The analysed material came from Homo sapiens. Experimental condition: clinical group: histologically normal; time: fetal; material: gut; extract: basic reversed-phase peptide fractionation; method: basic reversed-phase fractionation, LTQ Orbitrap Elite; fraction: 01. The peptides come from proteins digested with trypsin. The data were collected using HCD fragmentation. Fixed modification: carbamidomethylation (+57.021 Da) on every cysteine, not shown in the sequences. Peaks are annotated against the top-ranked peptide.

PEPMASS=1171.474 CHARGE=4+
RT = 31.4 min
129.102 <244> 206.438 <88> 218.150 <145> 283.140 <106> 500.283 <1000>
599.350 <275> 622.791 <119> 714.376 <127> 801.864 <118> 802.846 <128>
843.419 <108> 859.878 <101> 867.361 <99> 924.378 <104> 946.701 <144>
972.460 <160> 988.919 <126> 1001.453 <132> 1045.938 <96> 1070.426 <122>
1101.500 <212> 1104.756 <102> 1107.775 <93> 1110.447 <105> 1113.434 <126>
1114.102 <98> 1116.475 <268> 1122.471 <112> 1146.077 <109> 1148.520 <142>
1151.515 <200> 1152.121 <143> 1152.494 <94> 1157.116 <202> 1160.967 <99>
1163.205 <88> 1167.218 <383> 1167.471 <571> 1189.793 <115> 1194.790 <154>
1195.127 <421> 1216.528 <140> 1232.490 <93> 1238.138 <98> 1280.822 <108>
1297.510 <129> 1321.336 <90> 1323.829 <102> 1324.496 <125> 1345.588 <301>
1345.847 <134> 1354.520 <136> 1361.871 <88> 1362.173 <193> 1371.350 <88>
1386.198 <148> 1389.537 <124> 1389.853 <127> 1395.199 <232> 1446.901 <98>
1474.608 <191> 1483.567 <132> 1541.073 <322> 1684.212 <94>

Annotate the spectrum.
- y2 +AK, 218.150
- y5 +PGQ, 500.283
- y6 +V, 599.350
- y7 +D, 714.376
- y8 +E, 843.419
- y9 +E, 972.460
- y10 +E, 1101.500
- y11 +D, 1216.528
- y12 +E, 1345.588
- y13 +E, 1474.608
- y14 2+ +K, 801.864
- y30 3+, 1189.793
- b8, 1001.453
- b9 +D, 1116.475
- b10 2+ +K, 622.791
- b15 2+, 924.378
- b17 2+ +KD, 1045.938
- b18 2+ +E, 1110.447
- b20 2+ +DE, 1232.490
- b22 2+ +ED, 1354.520
- b24 2+ +EE, 1483.567
- b25 2+ +D, 1541.073
- b26 3+ +K, 1070.426
- b27 3+ +E, 1113.434
- b29 3+ +ED, 1194.790
- b31 3+ +EE, 1280.822
- b32 3+ +E, 1323.829
- b33 3+ +D, 1362.173
- b34 3+ +V, 1395.199
- y1-H2O, 129.102
- precursor-NH3 4+, 1167.218
- PGQ internal, 283.140
- precursor-NH3 4+ isotope, 1167.471
- b29 3+ isotope, 1195.127

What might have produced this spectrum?
RKEEEEAEDKEDDEDKDEDEEDEEDKEEDEEEDVPGQAK [secure, 99%]

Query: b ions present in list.
b8, b9, b10, b15, b17, b18, b20, b22, b24, b25, b26, b27, b29, b31, b32, b33 and b34.

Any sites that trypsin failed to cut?
The enzyme failed to cut after R1, K2, K10, K16 and K26, giving a count of 5.

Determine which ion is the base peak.
Peak m/z 500.283 -> y5: the last 5 residues (PGQAK), charge 1+.